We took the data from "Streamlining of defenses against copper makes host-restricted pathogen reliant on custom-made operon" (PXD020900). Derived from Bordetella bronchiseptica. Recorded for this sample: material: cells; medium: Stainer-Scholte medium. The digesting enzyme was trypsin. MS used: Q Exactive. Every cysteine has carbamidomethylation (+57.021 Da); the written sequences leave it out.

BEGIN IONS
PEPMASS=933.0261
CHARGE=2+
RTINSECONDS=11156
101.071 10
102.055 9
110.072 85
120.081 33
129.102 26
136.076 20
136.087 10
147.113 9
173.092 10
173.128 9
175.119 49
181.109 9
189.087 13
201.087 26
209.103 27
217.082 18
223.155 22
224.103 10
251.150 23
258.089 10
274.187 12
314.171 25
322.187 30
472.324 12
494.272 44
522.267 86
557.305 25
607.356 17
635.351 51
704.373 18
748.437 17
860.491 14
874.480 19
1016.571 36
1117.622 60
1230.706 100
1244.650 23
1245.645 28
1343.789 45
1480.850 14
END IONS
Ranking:
1) AEIAHIITGVTASEALLR - 99%
Elemental formula: C82H141N23O26
Calculated monoisotopic mass: 1864.0418 Da
Measured neutral mass: 1864.038 Da
Order not fixed by the main ion series: A1-E2, G9-V10, T11-E14, A15-L17
Fragment ions: 102.055 immonium E | 110.072 immonium H | 173.092 a2 | 175.119 y1 | 181.109 int AH-CO | 189.087 int SE-CO | 201.087 b2 | 209.103 int AH | 217.082 int SE | 223.155 int HI-CO | 251.150 int HI | 314.171 b3 | 322.187 int IAH | 472.324 y4 | 494.272 a5 | 522.267 b5 | 607.356 a6 | 635.351 b6 | 748.437 b7 | 860.491 y8 | 1016.571 y10 | 1117.622 y11 | 1230.706 y12 | 1343.789 y13 | 1480.850 y14